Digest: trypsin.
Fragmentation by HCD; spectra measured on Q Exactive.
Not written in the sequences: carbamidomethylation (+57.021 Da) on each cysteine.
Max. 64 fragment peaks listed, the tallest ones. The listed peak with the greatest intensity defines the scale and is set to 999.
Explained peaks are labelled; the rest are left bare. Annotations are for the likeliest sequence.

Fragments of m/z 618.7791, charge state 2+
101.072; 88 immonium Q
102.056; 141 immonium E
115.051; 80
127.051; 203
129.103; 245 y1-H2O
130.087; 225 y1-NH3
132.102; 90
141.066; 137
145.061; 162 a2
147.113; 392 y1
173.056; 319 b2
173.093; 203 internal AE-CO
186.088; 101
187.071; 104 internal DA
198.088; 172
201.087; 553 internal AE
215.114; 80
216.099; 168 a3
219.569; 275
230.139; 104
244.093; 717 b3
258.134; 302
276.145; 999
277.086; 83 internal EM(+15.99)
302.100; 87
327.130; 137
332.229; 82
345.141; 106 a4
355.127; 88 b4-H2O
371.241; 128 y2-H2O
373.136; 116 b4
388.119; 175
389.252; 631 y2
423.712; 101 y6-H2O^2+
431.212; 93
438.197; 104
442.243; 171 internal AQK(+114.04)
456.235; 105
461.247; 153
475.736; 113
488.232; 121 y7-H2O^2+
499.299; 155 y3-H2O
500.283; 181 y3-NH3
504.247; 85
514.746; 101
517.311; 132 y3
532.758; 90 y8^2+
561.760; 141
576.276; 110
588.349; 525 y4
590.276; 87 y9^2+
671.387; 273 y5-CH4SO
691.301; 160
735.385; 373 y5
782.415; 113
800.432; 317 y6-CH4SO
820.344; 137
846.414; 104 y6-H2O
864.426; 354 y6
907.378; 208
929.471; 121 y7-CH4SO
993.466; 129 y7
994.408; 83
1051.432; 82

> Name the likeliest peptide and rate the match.
GDAEEM(+15.99)AQK(+114.04)K [0.99]

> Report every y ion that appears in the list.
y1, y2, y3, y4, y5, y6, y7, y8 and y9.

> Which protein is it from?
Band 4.1-like protein 2 (EPB41L2, O43491), residues 127 to 136.

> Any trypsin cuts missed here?
Zero missed sites.